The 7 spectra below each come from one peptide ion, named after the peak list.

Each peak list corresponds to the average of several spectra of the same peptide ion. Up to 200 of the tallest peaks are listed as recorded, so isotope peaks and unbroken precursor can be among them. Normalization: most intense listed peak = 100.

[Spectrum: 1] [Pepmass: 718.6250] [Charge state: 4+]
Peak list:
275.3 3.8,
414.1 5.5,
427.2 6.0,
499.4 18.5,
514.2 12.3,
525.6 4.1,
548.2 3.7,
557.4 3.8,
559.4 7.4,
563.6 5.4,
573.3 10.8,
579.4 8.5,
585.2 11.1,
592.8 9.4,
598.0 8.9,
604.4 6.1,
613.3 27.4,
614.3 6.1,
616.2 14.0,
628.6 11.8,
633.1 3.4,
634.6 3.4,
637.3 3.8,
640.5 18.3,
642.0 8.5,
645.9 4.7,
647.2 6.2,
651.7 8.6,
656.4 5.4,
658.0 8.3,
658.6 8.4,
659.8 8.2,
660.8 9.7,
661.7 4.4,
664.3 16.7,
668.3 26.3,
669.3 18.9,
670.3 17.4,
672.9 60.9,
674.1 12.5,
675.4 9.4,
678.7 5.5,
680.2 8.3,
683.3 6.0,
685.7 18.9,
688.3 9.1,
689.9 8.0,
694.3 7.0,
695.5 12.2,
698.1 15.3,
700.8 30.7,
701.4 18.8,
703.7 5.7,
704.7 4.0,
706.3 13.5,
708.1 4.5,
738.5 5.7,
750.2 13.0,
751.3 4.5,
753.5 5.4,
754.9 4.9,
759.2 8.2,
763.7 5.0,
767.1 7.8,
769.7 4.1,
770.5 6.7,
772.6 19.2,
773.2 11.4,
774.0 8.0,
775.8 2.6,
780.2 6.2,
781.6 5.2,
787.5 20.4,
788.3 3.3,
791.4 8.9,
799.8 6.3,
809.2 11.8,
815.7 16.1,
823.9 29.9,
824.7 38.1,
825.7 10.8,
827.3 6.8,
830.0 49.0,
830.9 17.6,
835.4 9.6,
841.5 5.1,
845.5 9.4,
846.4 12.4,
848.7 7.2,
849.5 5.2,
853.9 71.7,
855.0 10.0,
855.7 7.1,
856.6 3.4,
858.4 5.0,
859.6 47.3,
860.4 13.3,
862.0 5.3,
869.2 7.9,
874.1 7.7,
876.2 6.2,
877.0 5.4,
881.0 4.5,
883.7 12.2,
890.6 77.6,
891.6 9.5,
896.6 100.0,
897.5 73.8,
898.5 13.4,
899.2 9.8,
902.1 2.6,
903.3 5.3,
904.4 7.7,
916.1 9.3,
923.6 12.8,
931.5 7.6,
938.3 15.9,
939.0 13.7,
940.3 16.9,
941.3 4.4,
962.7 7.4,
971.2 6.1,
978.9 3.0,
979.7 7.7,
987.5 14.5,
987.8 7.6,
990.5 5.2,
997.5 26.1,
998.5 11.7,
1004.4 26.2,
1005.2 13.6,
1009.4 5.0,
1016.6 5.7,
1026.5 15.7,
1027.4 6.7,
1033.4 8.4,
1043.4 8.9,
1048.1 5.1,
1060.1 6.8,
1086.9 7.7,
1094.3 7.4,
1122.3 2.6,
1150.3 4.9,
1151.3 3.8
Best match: AIEAGDKAAAQKAFNEMQPIVDRQAAK
Chance of being right: 99%
Close rivals: nothing close
Peaks accounted for: {"896.6": "y25³⁺", "853.9": "y24³⁺", "830.0": "y23³⁺", "859.6": "y15²⁺", "613.3": "b13²⁺", "997.5": "y9", "787.5": "y7", "938.3": "b18²⁺", "1026.5": "b11", "987.5": "y17²⁺", "923.6": "y16²⁺", "998.5": "y9 M+1", "573.3": "y5", "688.3": "y6", "1043.4": "b20²⁺", "1027.4": "b11 M+1", "557.4": "b6"}

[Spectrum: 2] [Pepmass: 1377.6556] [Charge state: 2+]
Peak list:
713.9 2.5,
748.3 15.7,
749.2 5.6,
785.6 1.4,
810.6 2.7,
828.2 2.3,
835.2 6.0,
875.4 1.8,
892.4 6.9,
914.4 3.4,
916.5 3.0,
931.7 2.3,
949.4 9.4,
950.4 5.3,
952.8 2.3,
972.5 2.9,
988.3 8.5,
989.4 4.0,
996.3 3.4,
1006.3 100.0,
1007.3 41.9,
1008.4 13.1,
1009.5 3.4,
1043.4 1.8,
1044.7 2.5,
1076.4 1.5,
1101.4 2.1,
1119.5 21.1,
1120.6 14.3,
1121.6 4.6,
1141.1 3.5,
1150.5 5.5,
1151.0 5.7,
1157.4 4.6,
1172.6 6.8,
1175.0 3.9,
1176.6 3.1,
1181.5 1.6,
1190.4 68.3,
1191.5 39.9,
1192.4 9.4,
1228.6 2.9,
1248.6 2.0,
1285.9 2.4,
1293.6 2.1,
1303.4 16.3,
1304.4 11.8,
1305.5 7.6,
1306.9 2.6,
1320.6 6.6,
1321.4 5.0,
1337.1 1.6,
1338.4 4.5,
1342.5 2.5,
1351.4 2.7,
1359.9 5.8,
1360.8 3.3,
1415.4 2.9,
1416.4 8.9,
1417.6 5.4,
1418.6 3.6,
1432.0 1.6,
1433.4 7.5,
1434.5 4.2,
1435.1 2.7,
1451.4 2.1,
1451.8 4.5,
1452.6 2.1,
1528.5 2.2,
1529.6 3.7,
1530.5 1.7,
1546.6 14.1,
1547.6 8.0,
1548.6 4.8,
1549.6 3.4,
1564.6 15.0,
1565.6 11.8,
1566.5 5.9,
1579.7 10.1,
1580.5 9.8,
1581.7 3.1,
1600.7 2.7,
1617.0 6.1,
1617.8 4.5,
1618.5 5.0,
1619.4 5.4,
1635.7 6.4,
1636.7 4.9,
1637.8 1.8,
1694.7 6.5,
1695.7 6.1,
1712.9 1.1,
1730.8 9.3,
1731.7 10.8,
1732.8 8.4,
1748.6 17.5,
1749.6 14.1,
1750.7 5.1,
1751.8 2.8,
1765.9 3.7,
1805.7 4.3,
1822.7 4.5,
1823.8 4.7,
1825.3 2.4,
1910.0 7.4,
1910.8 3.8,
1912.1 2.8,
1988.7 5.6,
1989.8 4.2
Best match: EGLGVFQNSGADYLIAIGGGSPQDTC[Carbamidomethyl]K
Chance of being right: 99%
Close rivals: nothing close
Peaks accounted for: {"1006.3": "y10", "1190.4": "y12", "1007.3": "y10 M+1", "1191.5": "y12 M+1", "1119.5": "y11", "1748.6": "b17 or y17-NH3", "1303.4": "y13", "748.3": "y6", "1564.6": "b15", "1120.6": "y11 M+1", "1546.6": "b15-H2O", "1304.4": "y13 M+1", "1565.6": "b15 M+1", "1731.7": "b17-NH3", "1579.7": "y15", "1580.5": "y15 M+1", "949.4": "y9", "1730.8": "b17-H2O", "1416.4": "y14", "988.3": "y10-H2O", "1732.8": "b17-NH3 M+1", "892.4": "y8", "1320.6": "b13-H2O", "1694.7": "y16", "1635.7": "b16", "1695.7": "y16 M+1", "835.2": "y7", "749.2": "y6 M+1", "1417.6": "y14 M+1", "950.4": "y9 M+1", "1636.7": "b16 M+1", "1823.8": "y18 M+1", "1157.4": "b12-H2O", "1338.4": "b13", "1822.7": "y18", "914.4": "b9-H2O", "828.2": "b8-NH3", "1101.4": "y11-H2O", "1043.4": "b11-NH3"}

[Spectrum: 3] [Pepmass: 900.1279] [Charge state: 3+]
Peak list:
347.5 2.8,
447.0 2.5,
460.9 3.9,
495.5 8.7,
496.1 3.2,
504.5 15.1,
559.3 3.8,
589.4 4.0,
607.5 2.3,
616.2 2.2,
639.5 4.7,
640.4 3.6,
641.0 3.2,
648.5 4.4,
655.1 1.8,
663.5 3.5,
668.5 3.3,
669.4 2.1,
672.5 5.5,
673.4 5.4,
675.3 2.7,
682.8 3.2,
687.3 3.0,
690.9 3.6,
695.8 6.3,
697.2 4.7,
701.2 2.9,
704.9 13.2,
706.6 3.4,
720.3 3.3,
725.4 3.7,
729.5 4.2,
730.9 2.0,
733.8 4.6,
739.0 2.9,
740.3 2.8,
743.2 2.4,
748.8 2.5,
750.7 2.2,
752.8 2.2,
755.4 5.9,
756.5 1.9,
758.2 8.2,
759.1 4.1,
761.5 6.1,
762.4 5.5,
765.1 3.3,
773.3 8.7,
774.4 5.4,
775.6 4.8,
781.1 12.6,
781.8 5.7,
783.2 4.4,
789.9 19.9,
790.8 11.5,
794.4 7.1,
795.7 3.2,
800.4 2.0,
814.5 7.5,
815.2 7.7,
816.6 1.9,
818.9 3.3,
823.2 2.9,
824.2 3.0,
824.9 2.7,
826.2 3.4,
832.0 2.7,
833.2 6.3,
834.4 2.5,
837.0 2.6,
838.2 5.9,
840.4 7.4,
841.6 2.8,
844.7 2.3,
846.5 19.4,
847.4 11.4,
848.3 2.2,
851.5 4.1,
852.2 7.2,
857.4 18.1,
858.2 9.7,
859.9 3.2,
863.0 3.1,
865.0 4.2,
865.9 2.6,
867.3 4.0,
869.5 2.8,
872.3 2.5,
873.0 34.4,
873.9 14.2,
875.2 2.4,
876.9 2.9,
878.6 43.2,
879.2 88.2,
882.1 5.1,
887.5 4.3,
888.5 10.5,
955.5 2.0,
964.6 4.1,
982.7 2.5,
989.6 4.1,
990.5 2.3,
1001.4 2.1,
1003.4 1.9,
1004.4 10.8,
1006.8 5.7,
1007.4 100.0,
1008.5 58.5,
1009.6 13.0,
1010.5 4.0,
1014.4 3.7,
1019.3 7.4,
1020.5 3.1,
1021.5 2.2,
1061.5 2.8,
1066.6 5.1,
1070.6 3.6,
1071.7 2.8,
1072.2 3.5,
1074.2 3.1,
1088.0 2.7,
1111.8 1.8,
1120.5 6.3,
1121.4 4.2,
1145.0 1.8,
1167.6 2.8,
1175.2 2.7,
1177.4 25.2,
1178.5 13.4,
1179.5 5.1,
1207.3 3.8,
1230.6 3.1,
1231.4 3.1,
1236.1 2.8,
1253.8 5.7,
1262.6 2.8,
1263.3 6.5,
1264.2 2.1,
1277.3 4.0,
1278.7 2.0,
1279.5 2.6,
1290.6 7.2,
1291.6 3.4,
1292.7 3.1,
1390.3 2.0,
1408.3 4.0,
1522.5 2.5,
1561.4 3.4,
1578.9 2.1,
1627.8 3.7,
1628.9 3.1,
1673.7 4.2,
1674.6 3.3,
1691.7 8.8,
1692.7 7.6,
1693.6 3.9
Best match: ERPGVM[Oxidation]FADM[Oxidation]ELIGIPHTIVLGDR
Chance of being right: 99%
Close rivals: nothing close
Peaks accounted for: {"1007.4": "y9", "1008.5": "y9 M+1", "1177.4": "y11", "789.9": "b14²⁺", "846.5": "b15²⁺", "857.4": "y23³⁺", "504.5": "y9²⁺", "1178.5": "y11 M+1", "704.9": "b12²⁺", "781.1": "b14-H2O²⁺ or b14-NH3²⁺", "1691.7": "b15", "773.3": "y7", "758.2": "y14-H2O²⁺ or y14-NH3²⁺", "1692.7": "b15 M+1", "1019.3": "b9", "1290.6": "y12", "1120.5": "y10", "833.2": "b7", "774.4": "y7 M+1", "1121.4": "y10 M+1", "559.3": "y5", "1291.6": "y12 M+1"}

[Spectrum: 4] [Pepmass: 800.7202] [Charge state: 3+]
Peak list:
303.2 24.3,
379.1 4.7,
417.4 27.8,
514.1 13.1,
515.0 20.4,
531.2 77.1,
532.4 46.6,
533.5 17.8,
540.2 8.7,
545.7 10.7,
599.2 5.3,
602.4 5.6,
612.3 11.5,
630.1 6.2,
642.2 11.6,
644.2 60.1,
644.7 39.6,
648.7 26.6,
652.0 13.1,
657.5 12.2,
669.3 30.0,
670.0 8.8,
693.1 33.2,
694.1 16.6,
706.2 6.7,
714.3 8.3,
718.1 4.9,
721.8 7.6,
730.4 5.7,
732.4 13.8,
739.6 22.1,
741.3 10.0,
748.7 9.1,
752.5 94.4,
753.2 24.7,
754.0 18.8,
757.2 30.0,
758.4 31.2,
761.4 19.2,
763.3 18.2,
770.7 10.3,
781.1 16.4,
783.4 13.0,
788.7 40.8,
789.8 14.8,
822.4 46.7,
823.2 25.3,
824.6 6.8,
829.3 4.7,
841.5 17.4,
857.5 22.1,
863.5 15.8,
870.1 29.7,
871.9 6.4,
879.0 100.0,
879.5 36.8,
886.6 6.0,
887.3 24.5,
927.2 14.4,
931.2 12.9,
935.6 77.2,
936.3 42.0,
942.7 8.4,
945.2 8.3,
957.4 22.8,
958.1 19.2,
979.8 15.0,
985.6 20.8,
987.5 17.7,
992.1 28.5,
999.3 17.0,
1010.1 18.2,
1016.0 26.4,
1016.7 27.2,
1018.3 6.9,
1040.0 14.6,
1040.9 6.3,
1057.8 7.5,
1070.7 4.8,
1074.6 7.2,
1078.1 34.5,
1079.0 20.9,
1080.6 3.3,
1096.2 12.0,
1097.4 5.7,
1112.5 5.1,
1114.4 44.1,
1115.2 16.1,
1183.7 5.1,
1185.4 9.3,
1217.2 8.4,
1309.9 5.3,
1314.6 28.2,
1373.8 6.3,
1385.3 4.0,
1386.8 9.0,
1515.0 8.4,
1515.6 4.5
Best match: GAPQDAEQM[Oxidation]GISLAEELLNNGAR
Chance of being right: 99%
Close rivals: nothing close
Peaks accounted for: {"879.0": "b17²⁺", "935.6": "b18²⁺", "531.2": "y5", "644.2": "y6 or y12²⁺", "822.4": "b16²⁺", "1114.4": "b11", "1078.1": "b21²⁺", "693.1": "b14²⁺", "669.3": "b7", "870.1": "b17-H2O²⁺", "1314.6": "b13", "417.4": "y4", "303.2": "y3", "931.2": "y17²⁺", "540.2": "b6", "886.6": "y8"}

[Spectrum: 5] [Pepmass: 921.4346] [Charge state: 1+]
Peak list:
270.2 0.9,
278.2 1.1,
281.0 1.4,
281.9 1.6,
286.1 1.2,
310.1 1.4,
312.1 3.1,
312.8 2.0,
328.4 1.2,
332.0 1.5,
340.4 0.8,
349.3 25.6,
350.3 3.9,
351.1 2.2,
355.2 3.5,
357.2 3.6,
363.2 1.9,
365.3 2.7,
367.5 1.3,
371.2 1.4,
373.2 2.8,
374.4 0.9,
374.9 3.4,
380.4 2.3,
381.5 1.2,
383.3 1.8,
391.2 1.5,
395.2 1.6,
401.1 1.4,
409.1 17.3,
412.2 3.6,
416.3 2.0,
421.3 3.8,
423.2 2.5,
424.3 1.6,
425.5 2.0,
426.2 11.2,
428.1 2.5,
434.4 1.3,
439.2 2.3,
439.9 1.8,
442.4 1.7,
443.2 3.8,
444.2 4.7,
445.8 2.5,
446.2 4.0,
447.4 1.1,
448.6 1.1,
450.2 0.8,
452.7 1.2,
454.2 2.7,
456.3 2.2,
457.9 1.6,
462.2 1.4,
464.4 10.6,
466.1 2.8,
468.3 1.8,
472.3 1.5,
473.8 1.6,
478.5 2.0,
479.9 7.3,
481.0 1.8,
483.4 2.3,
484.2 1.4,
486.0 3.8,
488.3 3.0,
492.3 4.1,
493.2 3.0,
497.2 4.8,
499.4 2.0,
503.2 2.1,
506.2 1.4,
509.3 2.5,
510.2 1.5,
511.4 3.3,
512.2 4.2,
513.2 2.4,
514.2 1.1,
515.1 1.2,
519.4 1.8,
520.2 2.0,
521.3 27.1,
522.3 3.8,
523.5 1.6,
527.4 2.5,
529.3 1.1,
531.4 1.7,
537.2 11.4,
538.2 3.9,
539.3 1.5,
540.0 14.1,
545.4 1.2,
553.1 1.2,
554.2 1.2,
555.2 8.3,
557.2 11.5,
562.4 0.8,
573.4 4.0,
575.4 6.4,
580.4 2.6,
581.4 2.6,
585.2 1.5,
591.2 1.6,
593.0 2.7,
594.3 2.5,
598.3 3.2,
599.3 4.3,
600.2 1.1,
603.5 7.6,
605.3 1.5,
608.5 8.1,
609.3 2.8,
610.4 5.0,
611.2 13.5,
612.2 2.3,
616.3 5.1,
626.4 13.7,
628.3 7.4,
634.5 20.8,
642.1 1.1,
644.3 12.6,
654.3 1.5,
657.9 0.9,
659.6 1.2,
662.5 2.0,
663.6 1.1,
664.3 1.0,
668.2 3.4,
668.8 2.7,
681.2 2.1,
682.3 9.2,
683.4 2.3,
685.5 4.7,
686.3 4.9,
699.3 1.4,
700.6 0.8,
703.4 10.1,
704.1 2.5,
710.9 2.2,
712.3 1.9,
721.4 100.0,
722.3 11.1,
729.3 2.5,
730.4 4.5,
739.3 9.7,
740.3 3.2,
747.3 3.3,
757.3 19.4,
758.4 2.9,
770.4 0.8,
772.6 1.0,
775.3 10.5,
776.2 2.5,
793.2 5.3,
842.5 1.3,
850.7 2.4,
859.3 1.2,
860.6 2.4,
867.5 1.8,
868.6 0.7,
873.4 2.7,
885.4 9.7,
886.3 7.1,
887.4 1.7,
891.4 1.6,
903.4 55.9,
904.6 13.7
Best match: AESIGDAMK
Chance of being right: 99%
Close rivals: nothing close
Peaks accounted for: {"721.4": "y7", "903.4": "precursor-H2O", "521.3": "y5", "349.3": "y3", "634.5": "y6", "757.3": "b8-H2O", "626.4": "b7-H2O", "644.3": "b7", "722.3": "y7 M+1", "464.4": "y4", "775.3": "b8", "703.4": "y7-H2O", "555.2": "b6-H2O", "350.3": "y3 M+1", "522.3": "y5 M+1", "758.4": "b8-H2O M+1", "776.2": "b8 M+1"}

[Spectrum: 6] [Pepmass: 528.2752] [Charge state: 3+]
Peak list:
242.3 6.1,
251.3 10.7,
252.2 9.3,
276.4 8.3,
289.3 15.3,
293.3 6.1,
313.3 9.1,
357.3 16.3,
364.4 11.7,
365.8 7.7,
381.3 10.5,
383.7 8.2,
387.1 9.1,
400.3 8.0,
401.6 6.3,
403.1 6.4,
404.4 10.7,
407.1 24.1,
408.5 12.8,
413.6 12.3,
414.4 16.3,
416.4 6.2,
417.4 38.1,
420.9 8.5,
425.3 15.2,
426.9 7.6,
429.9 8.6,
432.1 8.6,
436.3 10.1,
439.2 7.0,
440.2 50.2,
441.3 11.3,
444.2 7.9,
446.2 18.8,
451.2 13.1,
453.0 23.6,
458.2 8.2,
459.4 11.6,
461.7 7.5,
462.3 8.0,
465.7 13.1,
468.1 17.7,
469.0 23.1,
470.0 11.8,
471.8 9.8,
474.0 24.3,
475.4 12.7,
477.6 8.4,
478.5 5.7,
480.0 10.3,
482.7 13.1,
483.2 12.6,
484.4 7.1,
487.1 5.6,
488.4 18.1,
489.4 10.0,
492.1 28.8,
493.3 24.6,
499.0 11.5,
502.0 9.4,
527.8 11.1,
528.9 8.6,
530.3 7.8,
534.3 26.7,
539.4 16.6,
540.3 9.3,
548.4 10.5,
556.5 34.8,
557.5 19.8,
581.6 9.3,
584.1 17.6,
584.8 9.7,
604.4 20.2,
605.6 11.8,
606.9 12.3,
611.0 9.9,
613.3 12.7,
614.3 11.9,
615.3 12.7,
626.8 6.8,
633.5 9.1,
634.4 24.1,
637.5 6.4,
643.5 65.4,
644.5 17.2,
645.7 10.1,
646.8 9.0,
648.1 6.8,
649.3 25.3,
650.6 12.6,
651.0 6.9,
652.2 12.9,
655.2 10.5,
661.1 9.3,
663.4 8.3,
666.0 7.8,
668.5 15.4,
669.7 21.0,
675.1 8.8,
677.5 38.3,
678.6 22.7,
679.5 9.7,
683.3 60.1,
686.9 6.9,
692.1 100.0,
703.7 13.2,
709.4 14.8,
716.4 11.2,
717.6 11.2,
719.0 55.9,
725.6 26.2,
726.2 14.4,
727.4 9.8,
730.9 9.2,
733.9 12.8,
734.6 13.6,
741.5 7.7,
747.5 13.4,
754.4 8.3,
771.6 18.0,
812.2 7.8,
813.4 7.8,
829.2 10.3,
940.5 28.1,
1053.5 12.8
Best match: AEYGIDYQLLQAAK
Chance of being right: 99%
Close rivals: nothing close
Peaks accounted for: {"692.1": "y12²⁺", "643.5": "y6", "683.3": "b12²⁺", "719.0": "b13²⁺", "417.4": "y4", "940.5": "b8", "534.3": "b5", "649.3": "b6", "771.6": "y7", "468.1": "y8²⁺", "584.1": "b10²⁺", "644.5": "y6 M+1", "289.3": "y3", "1053.5": "b9", "400.3": "y4-NH3", "530.3": "y5", "648.1": "b11²⁺"}

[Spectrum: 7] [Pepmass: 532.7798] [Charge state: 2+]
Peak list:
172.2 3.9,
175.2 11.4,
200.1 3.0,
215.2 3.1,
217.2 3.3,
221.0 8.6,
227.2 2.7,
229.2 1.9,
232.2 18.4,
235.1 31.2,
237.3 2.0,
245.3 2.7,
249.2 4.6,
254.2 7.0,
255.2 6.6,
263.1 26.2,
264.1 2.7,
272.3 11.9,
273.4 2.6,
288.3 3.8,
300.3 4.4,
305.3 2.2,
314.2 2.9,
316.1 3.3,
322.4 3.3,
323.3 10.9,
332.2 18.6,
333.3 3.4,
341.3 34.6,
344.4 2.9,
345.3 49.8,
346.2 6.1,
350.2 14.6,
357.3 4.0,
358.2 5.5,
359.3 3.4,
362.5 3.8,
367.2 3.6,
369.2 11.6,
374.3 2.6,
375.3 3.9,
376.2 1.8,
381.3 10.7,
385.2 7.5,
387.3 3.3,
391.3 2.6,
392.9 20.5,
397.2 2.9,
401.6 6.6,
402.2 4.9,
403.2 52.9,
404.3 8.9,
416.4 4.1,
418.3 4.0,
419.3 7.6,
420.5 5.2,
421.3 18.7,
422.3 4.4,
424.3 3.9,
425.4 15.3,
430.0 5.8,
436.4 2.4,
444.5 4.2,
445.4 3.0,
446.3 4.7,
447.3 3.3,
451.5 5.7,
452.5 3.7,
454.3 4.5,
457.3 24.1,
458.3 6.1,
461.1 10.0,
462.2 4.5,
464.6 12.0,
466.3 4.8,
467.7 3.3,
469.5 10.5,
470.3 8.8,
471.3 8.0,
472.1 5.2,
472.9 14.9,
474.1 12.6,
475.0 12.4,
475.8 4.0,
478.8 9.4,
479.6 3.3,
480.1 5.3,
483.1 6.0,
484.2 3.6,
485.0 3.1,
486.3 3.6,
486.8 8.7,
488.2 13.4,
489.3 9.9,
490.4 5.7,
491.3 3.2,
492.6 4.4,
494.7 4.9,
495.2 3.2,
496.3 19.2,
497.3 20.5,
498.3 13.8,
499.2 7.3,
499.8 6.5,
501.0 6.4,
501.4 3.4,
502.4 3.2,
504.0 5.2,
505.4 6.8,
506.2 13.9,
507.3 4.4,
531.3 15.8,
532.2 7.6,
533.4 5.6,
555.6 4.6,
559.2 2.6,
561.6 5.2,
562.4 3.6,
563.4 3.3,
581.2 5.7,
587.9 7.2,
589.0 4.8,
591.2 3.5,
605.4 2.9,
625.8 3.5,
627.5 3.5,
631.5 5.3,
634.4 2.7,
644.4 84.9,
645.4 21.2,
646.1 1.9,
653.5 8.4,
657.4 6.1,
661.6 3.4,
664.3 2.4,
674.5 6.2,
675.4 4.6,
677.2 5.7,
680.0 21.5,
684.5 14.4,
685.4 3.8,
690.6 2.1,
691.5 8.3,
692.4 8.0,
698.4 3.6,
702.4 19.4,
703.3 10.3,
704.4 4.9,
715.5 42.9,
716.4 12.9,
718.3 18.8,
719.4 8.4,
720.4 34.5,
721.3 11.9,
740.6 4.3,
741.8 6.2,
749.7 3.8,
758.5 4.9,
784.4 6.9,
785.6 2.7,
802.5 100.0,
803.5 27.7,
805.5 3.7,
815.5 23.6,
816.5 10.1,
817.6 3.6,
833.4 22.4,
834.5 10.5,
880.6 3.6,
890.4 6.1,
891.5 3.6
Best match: DFSALWIGR
Chance of being right: 99%
Close rivals: nothing close
Peaks accounted for: {"802.5": "y7", "644.4": "y5", "403.2": "b4-H2O", "345.3": "y3", "715.5": "y6", "720.4": "b6", "235.1": "a2", "803.5": "y7 M+1", "263.1": "b2", "815.5": "b7-H2O", "833.4": "b7", "645.4": "y5 M+1", "702.4": "b6-H2O", "421.3": "b4", "332.2": "b3-H2O", "232.2": "y2", "350.2": "b3", "716.4": "y6 M+1", "721.3": "b6 M+1", "175.2": "y1", "834.5": "b7 M+1", "703.3": "b6-H2O M+1", "816.5": "b7-H2O M+1", "404.3": "b4-H2O M+1", "422.3": "b4 M+1"}

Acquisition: Organism of origin: Escherichia coli. Fragmentation = CID. Low-resolution MS/MS; allow 0.5 m/z on fragment masses.